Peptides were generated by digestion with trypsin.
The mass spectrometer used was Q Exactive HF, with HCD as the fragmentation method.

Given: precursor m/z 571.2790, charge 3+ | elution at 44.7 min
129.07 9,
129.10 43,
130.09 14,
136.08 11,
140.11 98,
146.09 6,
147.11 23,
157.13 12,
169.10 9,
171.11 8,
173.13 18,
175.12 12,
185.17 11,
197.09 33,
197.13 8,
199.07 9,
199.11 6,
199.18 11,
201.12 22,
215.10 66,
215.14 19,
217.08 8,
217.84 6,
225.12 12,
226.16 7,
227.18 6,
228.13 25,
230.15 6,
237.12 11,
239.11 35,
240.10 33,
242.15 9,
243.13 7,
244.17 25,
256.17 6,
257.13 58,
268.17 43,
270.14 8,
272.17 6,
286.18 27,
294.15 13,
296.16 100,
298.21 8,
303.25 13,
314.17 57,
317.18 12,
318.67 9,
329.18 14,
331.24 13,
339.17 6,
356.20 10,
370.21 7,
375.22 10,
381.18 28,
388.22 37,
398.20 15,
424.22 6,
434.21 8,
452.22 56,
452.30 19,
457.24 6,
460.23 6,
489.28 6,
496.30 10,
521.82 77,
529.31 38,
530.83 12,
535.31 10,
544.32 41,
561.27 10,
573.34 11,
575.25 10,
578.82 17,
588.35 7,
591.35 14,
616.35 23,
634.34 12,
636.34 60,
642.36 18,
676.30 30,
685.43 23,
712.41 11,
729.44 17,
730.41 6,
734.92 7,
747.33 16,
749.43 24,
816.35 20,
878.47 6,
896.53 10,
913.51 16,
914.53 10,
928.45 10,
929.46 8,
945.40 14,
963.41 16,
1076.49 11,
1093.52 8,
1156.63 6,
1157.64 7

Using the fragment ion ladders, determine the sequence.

Precursor: m/z 571.2790; charge: 3+; neutral mass: 1710.815 Da.

y ladder (C-terminus first), start = water + proton (19.018):
y1 147.11: +128.09 = K
y2 294.15: +147.04 = M(+15.99)
y3 381.18: +87.03 = S
y4 452.22: +71.04 = A
y(n) 636.34: +184.12 = a gap, perhaps A + L/I
y(n) 749.43: +113.09 = L/I
y(n) 878.47: +129.04 = E
The gap from the last y ion to the whole peptide (MH+) is 833.35, which corresponds to unidentified residues

b series | from N-terminus | start H+ (1.007):
b2 199.11: +198.10 = a gap, perhaps P + T
b3 270.14: +71.03 = A
b4 398.20: +128.06 = Q
b5 561.27: +163.07 = Y
b6 676.30: +115.03 = D
b7 747.33: +71.03 = A
b9 963.41: +216.08 = a gap, perhaps C + L/I, or D + T, or E + S
b10 1076.49: +113.08 = L/I

Given the precursor mass, the b ion at 747.33 and the y ion at 878.47 break bonds that are 87.03 apart: S

That gives <gap 198.10>AQYDASEL<gap 184.12>ASM(+15.99)K; these steps do not settle the rest. Read L as L or I.

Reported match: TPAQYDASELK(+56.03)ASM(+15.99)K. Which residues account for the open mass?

- TP: calculated 198.100, observed 198.10
- K(+56.03): calculated 184.121, observed 184.12
Total: 1710.813 Da calculated, 1710.815 Da from the precursor.

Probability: 0.90
Peaks accounted for:
- 129.10: y1-H2O
- 130.09: y1-NH3
- 136.08: imm. Y
- 147.11: y1
- 171.11: a2
- 199.11: b2
- 230.15: y2-CH4SO
- 242.15: a3
- 270.14: b3
- 294.15: y2
- 317.18: y3-CH4SO
- 318.67: y5 2+
- 370.21: a4
- 375.22: y6 2+
- 381.18: y3
- 388.22: y4-CH4SO
- 398.20: b4
- 434.21: y4-H2O
- 452.22: y4
- 561.27: b5
- 575.25: int PAQYD
- 636.34: y5
- 676.30: b6
- 685.43: y6-CH4SO
- 747.33: b7
- 749.43: y6
- 816.35: b8-H2O
- 878.47: y7
- 945.40: b9-H2O
- 963.41: b9
- 1076.49: b10